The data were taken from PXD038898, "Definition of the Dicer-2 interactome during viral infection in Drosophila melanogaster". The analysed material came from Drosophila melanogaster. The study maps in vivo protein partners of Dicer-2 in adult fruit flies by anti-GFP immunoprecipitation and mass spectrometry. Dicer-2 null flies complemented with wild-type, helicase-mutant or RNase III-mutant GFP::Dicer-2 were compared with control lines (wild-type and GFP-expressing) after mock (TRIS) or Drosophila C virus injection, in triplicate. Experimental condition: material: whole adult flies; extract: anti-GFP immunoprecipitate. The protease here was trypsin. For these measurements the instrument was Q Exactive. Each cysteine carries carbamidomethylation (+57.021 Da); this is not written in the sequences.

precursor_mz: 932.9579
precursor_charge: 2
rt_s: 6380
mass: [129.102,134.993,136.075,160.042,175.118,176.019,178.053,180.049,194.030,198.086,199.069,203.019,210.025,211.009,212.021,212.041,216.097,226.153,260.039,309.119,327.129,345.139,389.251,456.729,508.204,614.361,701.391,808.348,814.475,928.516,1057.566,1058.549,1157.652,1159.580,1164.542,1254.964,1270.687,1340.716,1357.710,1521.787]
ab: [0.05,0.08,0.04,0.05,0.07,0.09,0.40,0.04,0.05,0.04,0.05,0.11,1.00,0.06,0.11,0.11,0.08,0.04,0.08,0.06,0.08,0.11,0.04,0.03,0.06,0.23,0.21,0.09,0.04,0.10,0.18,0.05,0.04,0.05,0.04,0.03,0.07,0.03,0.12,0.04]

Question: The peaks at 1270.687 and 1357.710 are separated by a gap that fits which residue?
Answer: The difference is 87.023, which corresponds to serine (S), residue mass 87.032.

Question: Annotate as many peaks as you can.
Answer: 175.12 y1 | 389.25 y3 | 614.36 y5 | 701.39 y6 | 814.48 y7 | 928.52 y8 | 1057.57 y9 | 1270.69 y11 | 1357.71 y12 | 345.14 b3 | 508.20 b4 | 808.35 b7 | 199.07 b2-H2O | 327.13 b3-H2O | 136.08 Imm-Y

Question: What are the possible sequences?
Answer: [Acetyl]-SSQYSNVENLSPQTIR
Est. probability: 99%

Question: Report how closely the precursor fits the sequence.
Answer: Theoretical m/z = 932.9554, thus error = +2.7 ppm.